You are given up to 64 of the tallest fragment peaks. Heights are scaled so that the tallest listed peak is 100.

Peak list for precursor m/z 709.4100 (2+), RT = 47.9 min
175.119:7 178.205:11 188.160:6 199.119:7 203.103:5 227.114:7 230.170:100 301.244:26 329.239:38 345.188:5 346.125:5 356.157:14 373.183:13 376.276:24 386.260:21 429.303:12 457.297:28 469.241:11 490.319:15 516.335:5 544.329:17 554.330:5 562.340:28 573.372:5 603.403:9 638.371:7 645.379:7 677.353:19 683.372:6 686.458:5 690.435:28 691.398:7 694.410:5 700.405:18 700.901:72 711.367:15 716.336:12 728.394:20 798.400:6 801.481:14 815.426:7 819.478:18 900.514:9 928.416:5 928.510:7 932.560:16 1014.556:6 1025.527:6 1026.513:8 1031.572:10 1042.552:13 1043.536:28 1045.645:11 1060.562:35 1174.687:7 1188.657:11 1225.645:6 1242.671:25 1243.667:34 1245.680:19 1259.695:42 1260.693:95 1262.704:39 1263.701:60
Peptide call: RSELLESLNK(tmt) (prob. 0.90)
Error: -6.0 ppm | Matched intensity: 39% | Cleavages seen: 8 of 9 | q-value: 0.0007 | Source protein: Pregnancy zone protein (Pzp, Q61838) | Protein positions: 1175-1184 | Protein's organism: Mus musculus | Observed mass: 1416.805 Da
Peaks accounted for:
230.170  intact tag
700.901  prec-NH3(2+)
690.435  y4
376.276  y1
728.394  b6
700.405  prec-H2O(2+)
819.478  y5
932.560  y6
711.367  b6-NH3
490.319  y2
356.157  b3-NH3
373.183  b3
1042.552  b9
1045.645  y7
469.241  b4-NH3
603.403  y3
900.514  a8
815.426  b7
227.114  b2-NH3
1174.687  y8
928.510  b8
1025.527  b9-NH3
1014.556  a9
798.400  b7-NH3
345.188  a3

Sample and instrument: The sample is from Mus musculus. Sample details: run type: fraction series; material: liver; genotype: Hlcs floxed; time: 24 h fasted; tmt mix: eGFP-injected control and iCre-injected Hlcs liver knockout; fraction: 14. The protease here was trypsin. Peptides were fragmented with HCD and the spectra were recorded on Orbitrap Fusion Lumos.